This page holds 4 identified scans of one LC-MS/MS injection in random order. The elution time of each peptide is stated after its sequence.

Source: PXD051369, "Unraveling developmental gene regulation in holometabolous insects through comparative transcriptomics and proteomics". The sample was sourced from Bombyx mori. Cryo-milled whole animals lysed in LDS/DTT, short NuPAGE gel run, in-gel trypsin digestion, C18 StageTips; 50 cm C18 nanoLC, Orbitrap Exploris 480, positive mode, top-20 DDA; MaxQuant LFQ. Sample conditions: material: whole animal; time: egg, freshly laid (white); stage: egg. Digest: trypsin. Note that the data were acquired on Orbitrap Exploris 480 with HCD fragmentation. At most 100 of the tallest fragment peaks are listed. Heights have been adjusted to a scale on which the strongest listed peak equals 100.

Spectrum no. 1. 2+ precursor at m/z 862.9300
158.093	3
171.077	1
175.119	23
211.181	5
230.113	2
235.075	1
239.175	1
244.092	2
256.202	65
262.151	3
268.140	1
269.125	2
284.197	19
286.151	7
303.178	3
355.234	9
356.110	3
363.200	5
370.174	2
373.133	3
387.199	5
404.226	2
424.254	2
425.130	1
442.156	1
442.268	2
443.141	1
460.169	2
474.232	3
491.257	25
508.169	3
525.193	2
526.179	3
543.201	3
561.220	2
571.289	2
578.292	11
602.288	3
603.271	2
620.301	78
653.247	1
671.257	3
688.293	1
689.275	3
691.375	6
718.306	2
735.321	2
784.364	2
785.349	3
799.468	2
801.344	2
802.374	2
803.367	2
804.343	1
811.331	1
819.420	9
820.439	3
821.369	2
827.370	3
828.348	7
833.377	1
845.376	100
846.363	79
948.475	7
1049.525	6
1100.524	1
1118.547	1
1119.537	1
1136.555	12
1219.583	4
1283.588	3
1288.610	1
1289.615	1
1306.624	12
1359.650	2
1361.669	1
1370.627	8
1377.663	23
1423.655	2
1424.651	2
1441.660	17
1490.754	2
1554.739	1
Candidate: [Carbamidomethyl]-LIASM[Oxidation]STEQLSQTSR
Reliability: 85%
Ion assignments: y(1)-NH3 at 158.093, y(1) at 175.119, a(2) at 256.202, y(2) at 262.151, b(2) at 284.197, b(3) at 355.234, y(3) at 363.200, b(4)-H2O at 424.254, b(4) at 442.268, y(4)-NH3 at 474.232, y(4) at 491.257, b(5)-H2O at 571.289, y(5) at 578.292, y(6) at 691.375, y(8) at 948.475, y(9) at 1049.525, y(10)-H2O at 1118.547, y(10)-NH3 at 1119.537, y(10) at 1136.555, y(11) at 1283.588, y(12)-CH4SO at 1306.624, y(12) at 1370.627, y(13)-CH4SO at 1377.663, y(13)-H2O at 1423.655, y(13)-H2O iso1 at 1424.651, y(13) at 1441.660, y(14)-CH4SO at 1490.754, y(14) at 1554.739
RT: 54.4 min

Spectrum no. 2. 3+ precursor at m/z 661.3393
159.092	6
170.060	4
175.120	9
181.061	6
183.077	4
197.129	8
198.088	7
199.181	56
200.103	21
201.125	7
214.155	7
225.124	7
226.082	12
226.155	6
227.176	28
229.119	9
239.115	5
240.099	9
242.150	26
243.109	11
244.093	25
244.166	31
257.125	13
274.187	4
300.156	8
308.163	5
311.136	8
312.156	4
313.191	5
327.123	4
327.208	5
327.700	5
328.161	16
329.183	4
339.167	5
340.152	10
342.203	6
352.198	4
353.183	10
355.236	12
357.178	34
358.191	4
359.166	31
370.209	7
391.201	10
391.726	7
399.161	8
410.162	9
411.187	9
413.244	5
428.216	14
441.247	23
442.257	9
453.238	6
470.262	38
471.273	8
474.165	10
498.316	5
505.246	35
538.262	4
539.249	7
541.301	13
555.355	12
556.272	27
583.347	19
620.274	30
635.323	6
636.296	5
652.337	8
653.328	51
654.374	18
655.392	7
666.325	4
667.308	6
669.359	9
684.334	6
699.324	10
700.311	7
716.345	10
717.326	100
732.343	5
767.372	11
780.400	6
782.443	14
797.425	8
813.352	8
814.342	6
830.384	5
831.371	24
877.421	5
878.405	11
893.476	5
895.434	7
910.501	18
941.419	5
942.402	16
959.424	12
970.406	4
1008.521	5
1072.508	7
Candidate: ILQDIAQQLQNPN[Deamidated]NM[Oxidation]PK
Reliability: 85%
Other candidates: ILQDIAQQLQNPNN[Deamidated]M[Oxidation]PK - 10%
Ion assignments (best match): a(2) at 199.181, AQ internal at 200.103, DI-CO internal at 201.125, LQ-CO internal at 214.155, y(2)-H2O at 226.155, b(2) at 227.176, DI internal at 229.119, LQ internal at 242.150, QN internal at 243.109, QD internal at 244.093, y(2) at 244.166, QQ internal at 257.125, DIA internal at 300.156, AQQ internal at 328.161, b(3) at 355.236, LQD internal at 357.178, y(6)++ at 359.166, QQL internal at 370.209, y(3) at 391.201, QDIA internal at 428.216, y(4)-CH4SO at 441.247, b(4)-NH3 at 453.238, b(4) at 470.262, PN[Deamidated]NM[Oxidation] internal at 474.165, y(4) at 505.246, a(5) at 555.355, y(5)-CH4SO at 556.272, b(5) at 583.347, y(5) at 620.274, y(6)-CH4SO at 653.328, y(6) at 717.326, y(7)-CH4SO at 767.372, b(7) at 782.443, y(7)-NH3 at 814.342, y(7) at 831.371, b(8)-NH3 at 893.476, y(8)-CH4SO at 895.434, b(8) at 910.501, y(8)-NH3 at 942.402, y(8) at 959.424, y(9)-CH4SO at 1008.521, y(9) at 1072.508
RT: 80.7 min

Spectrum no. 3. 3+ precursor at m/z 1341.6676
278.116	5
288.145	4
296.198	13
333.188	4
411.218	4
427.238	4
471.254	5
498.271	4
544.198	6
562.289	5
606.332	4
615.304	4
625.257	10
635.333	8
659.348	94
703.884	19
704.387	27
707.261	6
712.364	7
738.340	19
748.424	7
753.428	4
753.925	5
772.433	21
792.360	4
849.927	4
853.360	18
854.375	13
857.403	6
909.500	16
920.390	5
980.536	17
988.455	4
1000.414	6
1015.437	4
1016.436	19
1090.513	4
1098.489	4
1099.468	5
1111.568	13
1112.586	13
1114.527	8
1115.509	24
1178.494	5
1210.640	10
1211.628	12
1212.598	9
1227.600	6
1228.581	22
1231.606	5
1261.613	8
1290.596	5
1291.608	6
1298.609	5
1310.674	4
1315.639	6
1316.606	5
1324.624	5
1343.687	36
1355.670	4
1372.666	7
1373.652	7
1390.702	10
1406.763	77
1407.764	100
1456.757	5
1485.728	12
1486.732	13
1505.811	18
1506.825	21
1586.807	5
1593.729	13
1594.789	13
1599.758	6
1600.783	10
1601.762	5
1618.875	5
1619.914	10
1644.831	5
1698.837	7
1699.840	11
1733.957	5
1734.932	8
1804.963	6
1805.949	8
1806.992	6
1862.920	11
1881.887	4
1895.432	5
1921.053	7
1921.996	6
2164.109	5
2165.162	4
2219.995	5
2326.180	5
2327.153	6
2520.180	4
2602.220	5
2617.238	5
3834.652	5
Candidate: HVC[Carbamidomethyl]NNLN[Deamidated]YVISGINVYNQDADIVPVVMAHLPAGTSAR
Reliability: 98%
Ion assignments: YN internal at 278.116, VPV internal at 296.198, y(3) at 333.188, PVVM internal at 427.238, y(6) at 562.289, b(5) at 625.257, PVVMAH internal at 635.333, y(7) at 659.348, y(14)++ at 703.884, y(14)++ iso1 at 704.387, b(6) at 738.340, y(15)++ at 753.428, y(15)++ iso1 at 753.925, y(8) at 772.433, b(15)++ at 849.927, b(7) at 853.360, y(9) at 909.500, y(10) at 980.536, b(17)++ at 988.455, b(8) at 1016.436, b(9)-NH3 at 1098.489, y(11) at 1111.568, b(9) at 1115.509, y(12) at 1210.640, y(23)++ at 1212.598, b(10) at 1228.581, b(11)-NH3 at 1298.609, y(14) at 1406.763, y(14) iso1 at 1407.764, b(13) at 1485.728, b(13) iso1 at 1486.732, y(15) at 1505.811, y(15) iso1 at 1506.825, b(14) at 1599.758, b(15) at 1698.837, b(15) iso1 at 1699.840, y(17) at 1733.957, y(18) at 1804.963, b(23) at 2617.238
RT: 111.7 min

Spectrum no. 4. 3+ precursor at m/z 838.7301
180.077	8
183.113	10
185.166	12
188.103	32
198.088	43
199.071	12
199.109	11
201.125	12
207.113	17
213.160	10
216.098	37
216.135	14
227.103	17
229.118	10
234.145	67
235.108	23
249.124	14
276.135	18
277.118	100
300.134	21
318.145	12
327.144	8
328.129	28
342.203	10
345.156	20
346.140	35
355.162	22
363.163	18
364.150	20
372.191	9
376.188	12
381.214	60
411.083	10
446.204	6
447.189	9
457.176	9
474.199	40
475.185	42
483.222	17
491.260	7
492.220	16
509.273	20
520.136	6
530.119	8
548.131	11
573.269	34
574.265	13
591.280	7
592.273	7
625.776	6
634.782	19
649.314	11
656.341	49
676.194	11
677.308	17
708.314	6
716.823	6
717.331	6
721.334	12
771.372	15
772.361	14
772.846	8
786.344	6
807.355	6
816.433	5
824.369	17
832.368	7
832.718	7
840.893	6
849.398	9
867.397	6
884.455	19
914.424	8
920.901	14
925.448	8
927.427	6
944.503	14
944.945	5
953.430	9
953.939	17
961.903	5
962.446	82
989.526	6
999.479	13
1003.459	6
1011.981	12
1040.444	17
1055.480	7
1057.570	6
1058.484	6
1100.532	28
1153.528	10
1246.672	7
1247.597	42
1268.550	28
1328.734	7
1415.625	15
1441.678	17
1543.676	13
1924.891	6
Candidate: QSFEVPEQQH[Carbamidomethyl]FTDLDFQFSK
Reliability: 90%
Ion assignments: a(2) at 188.103, b(2)-H2O at 198.088, b(2)-NH3 at 199.071, PE-CO internal at 199.109, EV-CO internal at 201.125, SF-CO internal at 207.113, b(2) at 216.098, y(2)-H2O at 216.135, PE internal at 227.103, EV internal at 229.118, y(2) at 234.145, SF internal at 235.108, FT internal at 249.124, FQ internal at 276.135, FE internal at 277.118, b(3)-H2O at 345.156, b(3)-NH3 at 346.140, PEQ internal at 355.162, b(3) at 363.163, SFE internal at 364.150, FEV internal at 376.188, y(3) at 381.214, b(4)-H2O at 474.199, b(4)-NH3 at 475.185, PEQQ internal at 483.222, y(4)-H2O at 491.260, y(4) at 509.273, b(5)-H2O at 573.269, b(5) at 591.280, b(10)-NH3++ at 625.776, y(5) at 656.341, y(11)++ at 721.334, y(6) at 771.372, b(13)-NH3++ at 807.355, PEQQH[Carbamidomethyl]F internal at 824.369, parent-H2O+++ at 832.718, y(13)-NH3++ at 840.893, y(13)++ at 849.398, y(7) at 884.455, b(15)-H2O++ at 920.901, b(8)-H2O at 927.427, y(15)-H2O++ at 953.430, y(15)-NH3++ at 953.939, y(15)++ at 962.446, y(8) at 999.479, b(16)++ at 1003.459, y(16)++ at 1011.981, b(9)-H2O at 1055.480, b(17)-H2O++ at 1058.484, y(9) at 1100.532, y(10) at 1247.597, y(11) at 1441.678
RT: 97.8 min